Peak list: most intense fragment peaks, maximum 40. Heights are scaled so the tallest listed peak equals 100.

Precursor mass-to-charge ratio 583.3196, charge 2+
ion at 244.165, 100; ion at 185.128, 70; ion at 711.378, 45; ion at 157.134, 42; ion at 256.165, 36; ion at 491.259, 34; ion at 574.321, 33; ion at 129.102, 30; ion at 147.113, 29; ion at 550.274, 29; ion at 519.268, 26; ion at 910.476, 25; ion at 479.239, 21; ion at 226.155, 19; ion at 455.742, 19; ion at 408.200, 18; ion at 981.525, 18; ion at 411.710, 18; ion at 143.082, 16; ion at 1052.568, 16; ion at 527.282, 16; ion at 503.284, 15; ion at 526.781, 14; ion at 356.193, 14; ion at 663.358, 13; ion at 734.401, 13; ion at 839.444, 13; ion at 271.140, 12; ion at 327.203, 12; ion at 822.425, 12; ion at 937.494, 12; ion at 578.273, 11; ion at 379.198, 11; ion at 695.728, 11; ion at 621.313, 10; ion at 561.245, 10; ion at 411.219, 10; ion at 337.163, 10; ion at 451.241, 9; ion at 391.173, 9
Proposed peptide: IAAAQHAASTPK
Estimated confidence: 99%
PTMs: none
Monoisotopic mass: 1164.6251 Da
Intensity explained: 79%
From protein: Talin-1 (TLN1, Q9Y490)
Order taken from the database: none
Matched peaks: 129.102 -> y1-H2O, 143.082 -> internal-AA, 147.113 -> y1, 157.134 -> a2, 185.128 -> b2, 226.155 -> y2-H2O, 244.165 -> y2, 256.165 -> b3, 271.140 -> internal-AAQ, 327.203 -> b4, 337.163 -> internal-AQH, 356.193 -> y7++, 408.200 -> internal-AAQH, 411.219 -> b9++, 411.710 -> y8-NH3++, 455.742 -> y9++, 491.259 -> y10++, 503.284 -> y5, 526.781 -> y11++, 527.282 -> y11++ isotope, 574.321 -> y6, 663.358 -> b7, 711.378 -> y7, 734.401 -> b8, 839.444 -> y8, 910.476 -> y9, 981.525 -> y10

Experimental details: Sample source (organism): Homo sapiens. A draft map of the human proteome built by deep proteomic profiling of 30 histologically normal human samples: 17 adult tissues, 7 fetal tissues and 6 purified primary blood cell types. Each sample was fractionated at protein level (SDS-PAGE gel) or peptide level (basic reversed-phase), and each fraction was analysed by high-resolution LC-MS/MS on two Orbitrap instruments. Conditions of this sample: clinical group: histologically normal; time: adult; material: monocytes; extract: basic reversed-phase peptide fractionation; method: basic reversed-phase fractionation, LTQ Orbitrap Elite; fraction: 22. The fragments were produced by HCD.